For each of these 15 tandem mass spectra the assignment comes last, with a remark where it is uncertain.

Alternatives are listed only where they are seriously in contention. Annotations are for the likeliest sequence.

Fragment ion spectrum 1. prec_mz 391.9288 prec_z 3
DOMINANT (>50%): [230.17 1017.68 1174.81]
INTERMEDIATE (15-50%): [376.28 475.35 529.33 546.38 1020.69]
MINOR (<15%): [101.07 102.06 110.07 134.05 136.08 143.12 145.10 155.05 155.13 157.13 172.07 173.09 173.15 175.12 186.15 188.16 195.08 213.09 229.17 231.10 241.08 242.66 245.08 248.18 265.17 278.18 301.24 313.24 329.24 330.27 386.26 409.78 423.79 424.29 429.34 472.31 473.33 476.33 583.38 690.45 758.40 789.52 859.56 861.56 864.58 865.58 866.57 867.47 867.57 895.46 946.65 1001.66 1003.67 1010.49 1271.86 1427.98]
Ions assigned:
mz,ion
376.28,y1 +K(tmt)
475.35,y2 +V
546.38,y3 +A
172.07,b2 +GN
529.33,b3 +K(tmt)
265.17,b3^2+
155.05,b2-NH3
230.17,cleaved tag
Likeliest peptide: GNK(tmt)VAVK(tmt) (0.95)
PTMs: a TMT 6/10/11-plex tag on K3 and a TMT 6/10/11-plex tag on K7 | Precursor mass error: -0.1 ppm | Intensity explained: 32% | Bonds covered: 5 of 6 | Taxon: Homo sapiens

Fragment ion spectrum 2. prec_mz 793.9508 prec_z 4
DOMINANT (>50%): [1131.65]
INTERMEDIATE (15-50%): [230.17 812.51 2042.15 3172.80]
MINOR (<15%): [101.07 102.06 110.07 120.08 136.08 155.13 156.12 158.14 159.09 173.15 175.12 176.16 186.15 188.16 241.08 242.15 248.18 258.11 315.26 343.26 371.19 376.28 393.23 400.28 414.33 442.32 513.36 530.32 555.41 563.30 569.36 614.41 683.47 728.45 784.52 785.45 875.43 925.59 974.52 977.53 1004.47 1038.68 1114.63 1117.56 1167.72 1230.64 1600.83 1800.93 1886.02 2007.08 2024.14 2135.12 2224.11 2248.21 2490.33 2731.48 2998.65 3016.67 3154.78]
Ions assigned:
mz,ion
175.12,y1 +R
563.30,y5
1131.65,y8 +PNK(tmt)
2135.12,y15
2248.21,y16 +L
2490.33,y18 +EI
2731.48,y20 +LQ
343.26,b1 +(tmt)-L
442.32,b2 +V
555.41,b3 +L
683.47,b4 +Q
812.51,b5 +E
925.59,b6 +I
1038.68,b7 +L
1167.72,b8 +E
2042.15,b14
1114.63,y8-NH3
2024.14,b14-H2O
315.26,a1
414.33,a2
784.52,a5
3172.80,precursor
242.15,int LQ
258.11,int QE
371.19,int LQE
530.32,int K(tmt)GD
569.36,int PNK(tmt)
101.07,Q immonium
102.06,E immonium
120.08,F immonium
230.17,cleaved tag
Likeliest peptide: (tmt)-LVLQEILESEEK(tmt)GDPNK(tmt)PSGFR (0.99)
PTMs: a TMT 6/10/11-plex tag on the N-terminus, a TMT 6/10/11-plex tag on K12 and a TMT 6/10/11-plex tag on K17 | Precursor mass error: -0.2 ppm | Intensity explained: 74% | Bonds covered: 11 of 21 | Taxon: Homo sapiens

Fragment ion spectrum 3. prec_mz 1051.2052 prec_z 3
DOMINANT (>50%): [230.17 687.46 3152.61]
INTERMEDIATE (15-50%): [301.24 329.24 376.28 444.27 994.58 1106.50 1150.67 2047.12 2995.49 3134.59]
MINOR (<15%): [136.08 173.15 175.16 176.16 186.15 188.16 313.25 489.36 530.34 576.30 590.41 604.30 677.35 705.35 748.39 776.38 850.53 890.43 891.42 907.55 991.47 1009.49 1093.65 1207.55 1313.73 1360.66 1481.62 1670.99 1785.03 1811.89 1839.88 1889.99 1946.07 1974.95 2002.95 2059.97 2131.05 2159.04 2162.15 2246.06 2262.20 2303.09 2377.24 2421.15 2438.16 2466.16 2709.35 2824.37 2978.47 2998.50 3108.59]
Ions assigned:
mz,ion
376.28,y1 +K(tmt)
489.36,y2 +L
590.41,y3 +T
687.46,y4 +P
850.53,y5 +Y
907.55,y6 +G
994.58,y7 +S
1093.65,y8 +V
1150.67,y9 +G
1313.73,y10 +Y
1670.99,y11 +K(tmt)
1785.03,y12 +N
2262.20,y16
329.24,b1 +(tmt)-V
444.27,b2 +D
604.30,b3 +C(cam)
705.35,b4 +T
776.38,b5 +A
890.43,b6 +N
991.47,b7 +T
1106.50,b8 +N(deam)
1207.55,b9 +T
1481.62,b11 +C(cam)N
301.24,a1
576.30,a3
677.35,a4
748.39,a5
136.08,Y immonium
230.17,cleaved tag
Likeliest peptide: (tmt)-VDC(cam)TANTN(deam)TC(cam)NK(tmt)YGVSGYPTLK(tmt) (0.98)
PTMs: a TMT 6/10/11-plex tag on the N-terminus, carbamidomethylation on C3, deamidation on N8, carbamidomethylation on C10, a TMT 6/10/11-plex tag on K12 and a TMT 6/10/11-plex tag on K22 | Precursor mass error: +0.1 ppm | Intensity explained: 56% | Bonds covered: 21 of 21 | Taxon: Homo sapiens

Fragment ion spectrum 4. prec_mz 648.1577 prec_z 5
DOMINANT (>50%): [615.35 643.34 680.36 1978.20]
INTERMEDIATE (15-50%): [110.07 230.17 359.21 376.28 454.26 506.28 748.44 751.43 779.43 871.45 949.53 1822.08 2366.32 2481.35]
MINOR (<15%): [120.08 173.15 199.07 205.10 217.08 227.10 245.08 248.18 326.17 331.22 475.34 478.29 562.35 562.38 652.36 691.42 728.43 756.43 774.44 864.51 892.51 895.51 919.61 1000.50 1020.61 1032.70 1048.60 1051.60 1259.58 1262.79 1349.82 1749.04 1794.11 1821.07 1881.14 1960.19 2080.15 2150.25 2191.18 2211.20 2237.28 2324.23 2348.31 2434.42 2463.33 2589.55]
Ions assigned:
mz,ion
376.28,y1 +K(tmt)
562.35,y2 +W
919.61,y3 +K(tmt)
1032.70,y4 +I
1262.79,y6 +TE
1349.82,y7 +S
1794.11,y9 +SK(tmt)
1881.14,y10 +S
1978.20,y11 +P
2150.25,y13 +GD
2237.28,y14 +S
2366.32,y15 +E
2481.35,y16 +N(deam)
359.21,b1 +(tmt)-E
506.28,b2 +F
643.34,b3 +H
756.43,b4 +L
871.45,b5 +N(deam)
1000.50,b6 +E
1259.58,b9 +SGD
1960.19,y11-H2O
2348.31,y15-H2O
2463.33,y16-H2O
331.22,a1
478.29,a2
615.35,a3
728.43,a4
199.07,int ES-H2O
217.08,int ES
245.08,int N(deam)E
110.07,H immonium
120.08,F immonium
230.17,cleaved tag
Likeliest peptide: (tmt)-EFHLN(deam)ESGDPSSK(tmt)STEIK(tmt)WK(tmt) (0.99)
PTMs: a TMT 6/10/11-plex tag on the N-terminus, deamidation on N5, a TMT 6/10/11-plex tag on K13, a TMT 6/10/11-plex tag on K18 and a TMT 6/10/11-plex tag on K20 | Precursor mass error: -0.5 ppm | Intensity explained: 61% | Bonds covered: 16 of 19 | Taxon: Homo sapiens

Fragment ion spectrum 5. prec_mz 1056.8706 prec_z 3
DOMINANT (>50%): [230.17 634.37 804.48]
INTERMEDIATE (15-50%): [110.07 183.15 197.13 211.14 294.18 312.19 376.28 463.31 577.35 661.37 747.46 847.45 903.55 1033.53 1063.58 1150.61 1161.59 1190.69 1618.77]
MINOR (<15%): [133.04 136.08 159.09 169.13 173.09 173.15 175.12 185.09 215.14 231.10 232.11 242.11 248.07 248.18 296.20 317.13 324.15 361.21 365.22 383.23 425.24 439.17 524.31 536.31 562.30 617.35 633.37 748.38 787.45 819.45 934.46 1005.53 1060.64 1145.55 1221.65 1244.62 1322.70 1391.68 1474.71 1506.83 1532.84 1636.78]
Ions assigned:
mz,ion
376.28,y1 +K(tmt)
463.31,y2 +S
577.35,y3 +N
634.37,y4 +G
747.46,y5 +L
804.48,y6 +G
903.55,y7 +V
1063.58,y8 +C(cam)
1150.61,y9 +S
1221.65,y10 +A
1322.70,y11 +T
1532.84,y13 +PI
197.13,b2 +VP
296.20,b3 +V
524.31,b5 +LD
661.37,b6 +H
847.45,b7 +W
1033.53,b8 +W
1161.59,b9 +Q
1391.68,b11 +TE
1636.78,b14 +TGS
617.35,y4-NH3
787.45,y6-NH3
1244.62,b10-H2O
1474.71,b12-H2O
1618.77,b14-H2O
169.13,a2
633.37,a6
819.45,a7
1005.53,a8
173.09,int TA
183.15,int PI-CO
185.09,int SP
211.14,int PI
215.14,int IT
231.10,int TE
242.11,int GSP
248.07,int SC(cam)
294.18,int PIT-H2O
312.19,int PIT
317.13,int C(cam)VG
324.15,int HW
383.23,int PITA
425.24,int PVLD
439.17,int DHW
562.30,int PVLDH
748.38,int PVLDHW
110.07,H immonium
133.04,C(cam) immonium
159.09,W immonium
230.17,cleaved tag
Likeliest peptide: VPVLDHWWQTETGSPITASC(cam)VGLGNSK(tmt) (0.99)
PTMs: carbamidomethylation on C20 and a TMT 6/10/11-plex tag on K27 | Precursor mass error: -0.4 ppm | Intensity explained: 90% | Bonds covered: 20 of 26 | Taxon: Homo sapiens

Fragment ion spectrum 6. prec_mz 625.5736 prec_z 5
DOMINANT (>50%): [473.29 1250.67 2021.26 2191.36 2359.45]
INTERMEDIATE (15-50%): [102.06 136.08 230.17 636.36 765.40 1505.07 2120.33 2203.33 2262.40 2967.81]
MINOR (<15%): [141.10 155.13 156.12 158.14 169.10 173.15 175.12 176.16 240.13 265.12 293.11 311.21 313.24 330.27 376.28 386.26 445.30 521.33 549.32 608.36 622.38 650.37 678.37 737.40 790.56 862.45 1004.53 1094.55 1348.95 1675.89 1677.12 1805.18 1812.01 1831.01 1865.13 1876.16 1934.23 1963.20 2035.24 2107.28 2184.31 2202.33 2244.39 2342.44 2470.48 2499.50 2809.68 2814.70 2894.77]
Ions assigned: no ion series assigned
Likeliest peptide: none found

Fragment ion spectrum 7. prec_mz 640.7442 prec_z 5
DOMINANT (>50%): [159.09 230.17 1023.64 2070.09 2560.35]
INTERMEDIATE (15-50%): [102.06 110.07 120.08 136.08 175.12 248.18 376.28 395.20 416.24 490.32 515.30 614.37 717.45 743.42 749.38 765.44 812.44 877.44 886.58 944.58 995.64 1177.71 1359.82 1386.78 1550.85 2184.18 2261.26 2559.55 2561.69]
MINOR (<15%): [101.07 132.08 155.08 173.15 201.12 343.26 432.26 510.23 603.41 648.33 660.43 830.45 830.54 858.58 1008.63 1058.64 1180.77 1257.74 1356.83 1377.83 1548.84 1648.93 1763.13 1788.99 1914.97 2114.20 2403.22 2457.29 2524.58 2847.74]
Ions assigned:
mz,ion
175.12,y1 +R
395.20,y3 +YG
510.23,y4 +D
2070.09,y14
416.24,b2 +(tmt)-AD
515.30,b3 +V
614.37,b4 +V
743.42,b5 +E
830.45,b6 +S
812.44,b6-H2O
102.06,E immonium
136.08,Y immonium
159.09,W immonium
230.17,cleaved tag
Likeliest peptide: (tmt)-ADVVESWIGEK(tmt)ENSLK(tmt)TDDYGR with an M+1 precursor (0.90)
PTMs: a TMT 6/10/11-plex tag on the N-terminus, a TMT 6/10/11-plex tag on K11 and a TMT 6/10/11-plex tag on K16 | Intensity explained: 35% | Bonds covered: 9 of 21 | Taxon: Homo sapiens

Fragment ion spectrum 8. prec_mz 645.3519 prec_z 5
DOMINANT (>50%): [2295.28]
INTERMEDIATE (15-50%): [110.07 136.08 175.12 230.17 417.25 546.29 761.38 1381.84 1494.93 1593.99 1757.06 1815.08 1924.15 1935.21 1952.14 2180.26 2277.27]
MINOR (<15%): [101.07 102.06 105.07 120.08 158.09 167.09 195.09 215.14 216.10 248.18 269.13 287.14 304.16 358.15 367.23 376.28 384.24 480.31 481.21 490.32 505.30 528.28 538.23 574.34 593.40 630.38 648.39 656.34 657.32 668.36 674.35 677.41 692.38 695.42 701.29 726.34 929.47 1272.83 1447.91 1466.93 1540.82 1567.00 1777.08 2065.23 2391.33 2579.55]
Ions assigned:
mz,ion
175.12,y1 +R
304.16,y2 +E
417.25,y3 +I
546.29,y4 +E
674.35,y5 +Q
761.38,y6 +S
929.47,y8 +PA
384.24,b3 +LNR
695.42,b6 +PLT
1381.84,b10
1494.93,b11 +I
1593.99,b12 +V
1757.06,b13 +Y
2391.33,b19
158.09,y1-NH3
287.14,y2-NH3
528.28,y4-H2O
656.34,y5-H2O
657.32,y5-NH3
677.41,b6-H2O
2277.27,b18-NH3
1466.93,a11
167.09,int GH-CO
195.09,int GH
215.14,int LT
216.10,int SQ
358.15,int YGH
481.21,int HLDD
574.34,int SEK(tmt)
101.07,Q immonium
102.06,E immonium
110.07,H immonium
136.08,Y immonium
230.17,cleaved tag
Likeliest peptide: LNRPLTLSEK(tmt)IVYGHLDDPASQEIER (0.99)
PTMs: a TMT 6/10/11-plex tag on K10 | Precursor mass error: -0.5 ppm | Intensity explained: 56% | Bonds covered: 14 of 25 | Taxon: Homo sapiens

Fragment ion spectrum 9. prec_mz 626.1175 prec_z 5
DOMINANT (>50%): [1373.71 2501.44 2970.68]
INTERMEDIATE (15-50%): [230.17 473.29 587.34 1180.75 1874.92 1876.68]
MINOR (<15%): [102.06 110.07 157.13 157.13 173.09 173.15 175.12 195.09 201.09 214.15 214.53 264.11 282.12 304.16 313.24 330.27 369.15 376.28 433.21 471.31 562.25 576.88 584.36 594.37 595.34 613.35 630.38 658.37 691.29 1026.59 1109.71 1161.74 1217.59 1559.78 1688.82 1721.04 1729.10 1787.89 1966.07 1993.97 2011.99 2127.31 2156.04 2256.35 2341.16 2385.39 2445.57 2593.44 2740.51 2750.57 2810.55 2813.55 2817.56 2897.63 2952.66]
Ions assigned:
mz,ion
175.12,y1 +R
304.16,y2 +E
433.21,y3 +E
562.25,y4 +E
691.29,y5 +E
1373.71,y9
1559.78,y11 +AD
1688.82,y12 +E
1787.89,y13 +V
1874.92,y14 +S
2011.99,y15 +H
2156.04,y17 +SG
473.29,b2 +(tmt)-KD
587.34,b3 +N
658.37,b4 +A
1993.97,y15-H2O
330.27,a1
630.38,a4
264.11,int SGH-H2O
282.12,int SGH
369.15,int SGHS
584.36,int PK(tmt)E
102.06,E immonium
110.07,H immonium
230.17,cleaved tag
Likeliest peptide: (tmt)-KDNAEAISGHSVEADPK(tmt)EVEEEER (0.85); alternatively K(tmt)DNAEAISGHSVEADPK(tmt)EVEEEER (0.15)
These differ only in where the modification sits.
PTMs: a TMT 6/10/11-plex tag on the N-terminus and a TMT 6/10/11-plex tag on K17 | Precursor mass error: -0.2 ppm | Intensity explained: 45% | Bonds covered: 15 of 23 | Taxon: Homo sapiens

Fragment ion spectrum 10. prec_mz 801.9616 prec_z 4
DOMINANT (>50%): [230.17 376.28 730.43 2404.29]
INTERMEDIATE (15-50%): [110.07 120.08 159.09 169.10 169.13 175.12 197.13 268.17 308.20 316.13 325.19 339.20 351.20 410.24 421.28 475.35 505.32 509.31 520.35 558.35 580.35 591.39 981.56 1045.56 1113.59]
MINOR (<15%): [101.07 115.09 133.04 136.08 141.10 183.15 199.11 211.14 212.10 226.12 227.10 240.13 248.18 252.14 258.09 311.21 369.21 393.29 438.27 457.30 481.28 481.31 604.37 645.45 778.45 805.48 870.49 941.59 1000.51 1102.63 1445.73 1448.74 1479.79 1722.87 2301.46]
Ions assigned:
mz,ion
376.28,y1 +K(tmt)
505.32,y2 +E
730.43,y4 +PQ
1045.56,y7 +PAM(ox)
169.10,b2 +AP
240.13,b3 +A
339.20,b4 +V
410.24,b5 +A
509.31,b6 +V
580.35,b7 +A
778.45,b9 +PT
1102.63,b12 +PVQ
981.56,y7-CH4SO
141.10,a2
311.21,a4
481.31,a6
268.17,int PAV
308.20,int PPI
316.13,int PAM(ox)
325.19,int PVQ
369.21,int VAPT
421.28,int PPII
438.27,int PAVAV
520.35,int PPIIV
591.39,int PPIIVA
101.07,Q immonium
230.17,cleaved tag
Likeliest peptide: APAVAVAPTPVQPPIIVAPVATVPAM(ox)PQEK(tmt) (0.80); alternatively APAVAVAPTPVQPPIIVAPVATVP(ox)AMPQEK(tmt) (0.10)
These differ only in where the modification sits.
Taxon: Homo sapiens

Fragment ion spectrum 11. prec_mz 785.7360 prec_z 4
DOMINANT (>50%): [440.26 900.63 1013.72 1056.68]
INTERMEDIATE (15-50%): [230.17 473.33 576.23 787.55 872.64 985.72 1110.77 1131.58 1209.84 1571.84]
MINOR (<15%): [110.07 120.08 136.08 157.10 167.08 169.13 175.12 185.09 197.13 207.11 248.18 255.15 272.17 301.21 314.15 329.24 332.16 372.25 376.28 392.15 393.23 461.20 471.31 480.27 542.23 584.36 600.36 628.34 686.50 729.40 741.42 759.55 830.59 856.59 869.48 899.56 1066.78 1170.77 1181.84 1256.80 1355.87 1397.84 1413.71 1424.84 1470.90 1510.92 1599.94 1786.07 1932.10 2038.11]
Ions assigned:
mz,ion
376.28,y1 +K(tmt)
473.33,y2 +P
830.59,y3 +K(tmt)
1056.68,y5 +PE
1256.80,y7 +SI
1355.87,y8 +V
1470.90,y9 +D
1599.94,y10 +E
329.24,b1 +(tmt)-V
686.50,b2 +K(tmt)
787.55,b3 +T
900.63,b4 +L
1013.72,b5 +L
1110.77,b6 +P
1209.84,b7 +V
471.31,y4-H2O^2+
1397.84,y19-NH3^2+
759.55,a3
872.64,a4
985.72,a5
1181.84,a7
157.10,int PS-CO
167.08,int PS-H2O
169.13,int PV-CO
185.09,int PS
197.13,int PV
314.15,int PSF-H2O
332.16,int PSF
392.15,int FED
461.20,int PSFE
576.23,int PSFED
584.36,int PEK(tmt)
120.08,F immonium
230.17,cleaved tag
Likeliest peptide: (tmt)-VK(tmt)TLLPVPSFEDVSIPEK(tmt)PK(tmt) (0.99)
PTMs: a TMT 6/10/11-plex tag on the N-terminus, a TMT 6/10/11-plex tag on K2, a TMT 6/10/11-plex tag on K18 and a TMT 6/10/11-plex tag on K20 | Precursor mass error: +2.2 ppm | Intensity explained: 67% | Bonds covered: 15 of 19 | Taxon: Homo sapiens

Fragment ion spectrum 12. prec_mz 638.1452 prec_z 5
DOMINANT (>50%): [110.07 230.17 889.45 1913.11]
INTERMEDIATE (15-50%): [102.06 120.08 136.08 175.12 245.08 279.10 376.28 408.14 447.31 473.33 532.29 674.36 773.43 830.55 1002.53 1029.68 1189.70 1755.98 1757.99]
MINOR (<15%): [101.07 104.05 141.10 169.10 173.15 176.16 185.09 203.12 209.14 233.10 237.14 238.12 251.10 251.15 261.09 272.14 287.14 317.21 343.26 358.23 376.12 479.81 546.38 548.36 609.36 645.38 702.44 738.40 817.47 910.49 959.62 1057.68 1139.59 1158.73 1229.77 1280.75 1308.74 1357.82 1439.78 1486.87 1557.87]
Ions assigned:
mz,ion
376.28,y1 +K(tmt)
447.31,y2 +A
548.36,y3 +T
702.44,y5 +GP
817.47,y6 +D
830.55,b3 +K(tmt)K(tmt)D
479.81,b4^2+ +Q
1057.68,b5 +V
1158.73,b6 +T
1229.77,b7 +A
1357.82,b8 +Q
1486.87,b9 +E
1029.68,a5
101.07,Q immonium
102.06,E immonium
110.07,H immonium
120.08,F immonium
230.17,cleaved tag
Likeliest peptide: K(tmt)K(tmt)DQVTAQEIFQDNHEDGPTAK(tmt) (0.90); alternatively (tmt)-KK(tmt)DQVTAQEIFQDNHEDGPTAK(tmt) (0.05)
These differ only in where the modification sits.
PTMs: a TMT 6/10/11-plex tag on K1, a TMT 6/10/11-plex tag on K2 and a TMT 6/10/11-plex tag on K22 | Precursor mass error: -0.9 ppm | Intensity explained: 35% | Bonds covered: 12 of 21 | Taxon: Homo sapiens

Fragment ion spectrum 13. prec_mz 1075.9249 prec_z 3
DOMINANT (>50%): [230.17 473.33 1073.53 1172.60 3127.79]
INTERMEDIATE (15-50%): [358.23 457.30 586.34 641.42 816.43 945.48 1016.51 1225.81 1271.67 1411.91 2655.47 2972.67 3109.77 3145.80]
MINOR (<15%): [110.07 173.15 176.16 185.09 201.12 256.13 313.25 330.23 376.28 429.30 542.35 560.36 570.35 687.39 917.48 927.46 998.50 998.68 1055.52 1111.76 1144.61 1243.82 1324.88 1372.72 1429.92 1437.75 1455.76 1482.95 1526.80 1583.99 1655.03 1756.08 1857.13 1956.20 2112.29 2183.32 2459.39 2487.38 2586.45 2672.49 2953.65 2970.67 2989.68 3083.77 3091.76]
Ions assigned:
mz,ion
376.28,y1 +K(tmt)
473.33,y2 +P
358.23,b1 +(tmt)-Q
457.30,b2 +V
586.34,b3 +E
687.39,b4 +T
816.43,b5 +E
945.48,b6 +E
1016.51,b7 +A
1073.53,b8 +G
1172.60,b9 +V
1271.67,b10 +V
1372.72,b11 +T
2487.38,b20
2586.45,b21 +V
542.35,y3-H3PO4
641.42,y4-H3PO4
998.68,y5-H3PO4
1111.76,y6-H3PO4
1225.81,y7-H3PO4
1324.88,y8-H3PO4
1411.91,y9-H3PO4
1482.95,y10-H3PO4
1583.99,y11-H3PO4
1655.03,y12-H3PO4
1756.08,y13-H3PO4
1857.13,y14-H3PO4
1956.20,y15-H3PO4
2112.29,y17-H3PO4
2183.32,y18-H3PO4
927.46,b6-H2O
998.50,b7-H2O
1055.52,b8-H2O
1455.76,b12-H2O
1526.80,b13-H2O
2655.47,b22-H3PO4
330.23,a1
429.30,a2
917.48,a6
1144.61,a9
2459.39,a20
201.12,int VT
230.17,cleaved tag
Likeliest peptide: (tmt)-QVETEEAGVVTTATASVNLK(tmt)VS(ph)PK(tmt) (0.98)
PTMs: a TMT 6/10/11-plex tag on the N-terminus, a TMT 6/10/11-plex tag on K20, phosphorylation on S22 and a TMT 6/10/11-plex tag on K24 | Precursor mass error: +0.5 ppm | Intensity explained: 76% | Bonds covered: 15 of 23 | Taxon: Homo sapiens

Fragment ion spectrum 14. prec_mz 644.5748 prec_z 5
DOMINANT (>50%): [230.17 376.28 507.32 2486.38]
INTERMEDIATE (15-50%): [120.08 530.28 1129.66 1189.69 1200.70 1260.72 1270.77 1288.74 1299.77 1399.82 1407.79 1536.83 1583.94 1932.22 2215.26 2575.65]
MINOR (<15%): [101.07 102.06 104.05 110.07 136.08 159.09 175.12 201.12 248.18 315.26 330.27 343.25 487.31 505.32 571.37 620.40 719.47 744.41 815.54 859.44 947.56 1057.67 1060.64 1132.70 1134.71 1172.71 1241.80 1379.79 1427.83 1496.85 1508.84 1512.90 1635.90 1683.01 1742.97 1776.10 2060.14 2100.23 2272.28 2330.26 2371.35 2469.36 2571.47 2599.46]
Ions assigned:
mz,ion
376.28,y1 +K(tmt)
507.32,y2 +M
620.40,y3 +L
1288.74,y17^2+
530.28,b3 +(tmt)-AND
1129.66,b6 +IEK(tmt)
1200.70,b7 +A
1299.77,b8 +V
1427.83,b9 +Q
1742.97,b12 +SLD
2100.23,b13 +K(tmt)
2215.26,b14 +N(deam)
2272.28,b15 +G
2371.35,b16 +V
2486.38,b17 +D
2599.46,b18 +L
1496.85,b10-H2O
2469.36,b17-NH3
1172.71,a7
2571.47,a18
201.12,int SL
487.31,int EK(tmt)
101.07,Q immonium
102.06,E immonium
104.05,M immonium
230.17,cleaved tag
Likeliest peptide: (tmt)-ANDIEK(tmt)AVQSLDK(tmt)N(deam)GVDLLMK(tmt) (0.90)
PTMs: a TMT 6/10/11-plex tag on the N-terminus, a TMT 6/10/11-plex tag on K6, a TMT 6/10/11-plex tag on K13, deamidation on N14 and a TMT 6/10/11-plex tag on K21 | Precursor mass error: -0.8 ppm | Intensity explained: 59% | Bonds covered: 15 of 20 | Taxon: Homo sapiens

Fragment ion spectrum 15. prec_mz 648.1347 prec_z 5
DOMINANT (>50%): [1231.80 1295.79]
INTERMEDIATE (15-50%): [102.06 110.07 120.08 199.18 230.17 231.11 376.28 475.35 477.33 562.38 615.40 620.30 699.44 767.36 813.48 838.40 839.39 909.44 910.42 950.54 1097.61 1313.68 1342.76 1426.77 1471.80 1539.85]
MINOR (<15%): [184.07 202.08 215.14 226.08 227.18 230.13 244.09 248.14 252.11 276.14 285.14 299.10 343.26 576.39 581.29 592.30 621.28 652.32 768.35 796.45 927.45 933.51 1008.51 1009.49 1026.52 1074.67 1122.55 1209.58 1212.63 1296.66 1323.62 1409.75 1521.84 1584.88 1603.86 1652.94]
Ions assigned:
mz,ion
376.28,y1 +K(tmt)
475.35,y2 +V
562.38,y3 +S
699.44,y4 +H
813.48,y5 +N
950.54,y6 +H
1097.61,y7 +F
1212.63,y8 +D
1313.68,y9 +T
1426.77,y10 +I
1539.85,y11 +I
1652.94,y12 +I
276.14,b2 +QF
927.45,b9
1026.52,b10 +V
796.45,y5-NH3
933.51,y6-NH3
1296.66,y9-NH3
1409.75,y10-NH3
1521.84,y11-H2O
620.30,b6-H2O
621.28,b6-NH3
767.36,b7-H2O
768.35,b7-NH3
838.40,b8-H2O
839.39,b8-NH3
909.44,b9-H2O
910.42,b9-NH3
1008.51,b10-H2O
1009.49,b10-NH3
1122.55,b11-H2O
1209.58,b12-H2O
1323.62,b13-H2O
248.14,a2
184.07,int NS-H2O
199.18,int II-CO
202.08,int NS
215.14,int IT
226.08,int NE-H2O
227.18,int II
244.09,int NE
252.11,int HN
285.14,int HF
102.06,E immonium
110.07,H immonium
120.08,F immonium
230.17,cleaved tag
Likeliest peptide: QFAGPHFAAVNSNNEIIITDFHNHSVK(tmt) (0.99)
PTMs: a TMT 6/10/11-plex tag on K27 | Precursor mass error: +0.2 ppm | Intensity explained: 69% | Bonds covered: 15 of 26 | Taxon: Homo sapiens

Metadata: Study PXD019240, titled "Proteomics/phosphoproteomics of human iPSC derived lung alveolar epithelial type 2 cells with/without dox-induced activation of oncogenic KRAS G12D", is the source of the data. Source species: Homo sapiens. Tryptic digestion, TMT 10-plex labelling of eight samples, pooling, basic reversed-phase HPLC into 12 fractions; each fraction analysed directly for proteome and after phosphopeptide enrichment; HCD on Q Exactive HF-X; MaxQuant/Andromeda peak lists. Protein digestion was performed with trypsin. The mass spectrometer used for acquisition was Q Exactive HF-X. The software merged each recognised isotope cluster into one peak at charge 1.